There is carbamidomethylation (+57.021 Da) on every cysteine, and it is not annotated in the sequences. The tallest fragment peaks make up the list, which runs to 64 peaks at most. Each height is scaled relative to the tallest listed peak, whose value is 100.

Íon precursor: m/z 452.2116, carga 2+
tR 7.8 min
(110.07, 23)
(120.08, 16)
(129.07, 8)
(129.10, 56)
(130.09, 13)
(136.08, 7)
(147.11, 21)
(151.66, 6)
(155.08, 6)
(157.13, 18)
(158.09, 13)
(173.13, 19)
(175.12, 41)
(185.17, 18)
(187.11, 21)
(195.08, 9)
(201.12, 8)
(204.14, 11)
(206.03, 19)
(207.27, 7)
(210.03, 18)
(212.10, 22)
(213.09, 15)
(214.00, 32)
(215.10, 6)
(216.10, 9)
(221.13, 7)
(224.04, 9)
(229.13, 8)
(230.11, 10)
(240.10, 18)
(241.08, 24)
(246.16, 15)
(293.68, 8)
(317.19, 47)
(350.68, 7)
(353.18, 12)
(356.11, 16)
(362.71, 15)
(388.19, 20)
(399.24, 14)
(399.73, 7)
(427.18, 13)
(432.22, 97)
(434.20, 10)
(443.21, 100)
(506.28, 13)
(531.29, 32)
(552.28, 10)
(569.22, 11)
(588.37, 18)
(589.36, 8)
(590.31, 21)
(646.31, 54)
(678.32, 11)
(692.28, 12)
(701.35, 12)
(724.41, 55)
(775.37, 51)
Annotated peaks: y1 (175.12), y2 (246.16), y3 (317.19), y4 (432.22), y5 (531.29), y6 (646.31), y7 (775.37), y1-17 (158.09), y2-17 (229.13), b2-18 (240.10), b2-17 (241.08), b3-17 (356.11), b5-18 (569.22), a2 (230.11), precursor-18^2+ (443.21), internal DV-28 (187.11), internal DV (215.10)
Likeliest peptide: QEDVDAAR - 99%
Modifications: none; Elemental formula: C35H58N12O16; Mass error: -0.8 ppm; Matched intensity: 47%; Bond coverage: 7 of 7; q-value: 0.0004

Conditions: Taxon: Danio rerio. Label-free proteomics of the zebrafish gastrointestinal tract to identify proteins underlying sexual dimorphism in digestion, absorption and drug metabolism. The sample: material: gastrointestinal tract. The protease used was trypsin. The instrument was Q Exactive HF, and the fragmentation method was HCD.